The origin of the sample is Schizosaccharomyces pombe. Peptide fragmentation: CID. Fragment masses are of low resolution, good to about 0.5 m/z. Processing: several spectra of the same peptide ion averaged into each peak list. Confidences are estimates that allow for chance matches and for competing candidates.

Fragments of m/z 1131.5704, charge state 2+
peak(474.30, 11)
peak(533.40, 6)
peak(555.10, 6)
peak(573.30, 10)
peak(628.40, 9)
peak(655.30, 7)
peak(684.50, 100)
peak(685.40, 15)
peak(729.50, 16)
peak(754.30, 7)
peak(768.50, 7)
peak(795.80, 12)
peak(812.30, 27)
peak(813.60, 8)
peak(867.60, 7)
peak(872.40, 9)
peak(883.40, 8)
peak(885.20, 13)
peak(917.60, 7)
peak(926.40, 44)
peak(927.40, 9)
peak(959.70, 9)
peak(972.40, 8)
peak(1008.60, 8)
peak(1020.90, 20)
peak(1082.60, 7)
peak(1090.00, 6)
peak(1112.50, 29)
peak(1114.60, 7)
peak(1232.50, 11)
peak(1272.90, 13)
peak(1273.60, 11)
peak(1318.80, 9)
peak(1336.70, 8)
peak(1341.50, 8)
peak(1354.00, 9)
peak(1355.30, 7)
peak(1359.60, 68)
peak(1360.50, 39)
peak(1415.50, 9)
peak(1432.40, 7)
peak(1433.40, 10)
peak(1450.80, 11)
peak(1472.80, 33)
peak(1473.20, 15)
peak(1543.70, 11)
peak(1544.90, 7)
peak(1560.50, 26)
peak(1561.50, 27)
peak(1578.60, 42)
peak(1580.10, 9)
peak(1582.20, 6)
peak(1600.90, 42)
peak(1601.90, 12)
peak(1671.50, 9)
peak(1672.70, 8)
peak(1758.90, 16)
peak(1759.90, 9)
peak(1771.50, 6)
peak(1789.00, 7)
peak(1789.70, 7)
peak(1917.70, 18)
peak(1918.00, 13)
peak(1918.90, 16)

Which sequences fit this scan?
FVASVSAGALSC[Carbamidomethyl]WNQPLEVAR [99%]

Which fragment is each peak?
474.30 (y4) | 573.30 (b6-H2O) | 684.50 (y6) | 685.40 (y6 iso1) | 812.30 (y7) | 926.40 (y8) | 927.40 (y8 iso1) | 972.40 (b11-H2O) | 1008.60 (y19 2+) | 1112.50 (y9) | 1318.80 (b13-H2O) | 1336.70 (b13) | 1359.60 (y11) | 1360.50 (y11 iso1) | 1450.80 (b14) | 1472.80 (y12) | 1543.70 (y13) | 1578.60 (b15) | 1600.90 (y14) | 1601.90 (y14 iso1) | 1758.90 (y16) | 1759.90 (y16 iso1) | 1789.00 (b17) | 1918.00 (b18) | 1918.90 (b18 iso1)

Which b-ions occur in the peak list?
b13, b14, b15, b17 and b18.

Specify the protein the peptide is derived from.
Uncharacterized mitochondrial carrier C83.13 (SPBC83.13, P78763), residues 209 to 229.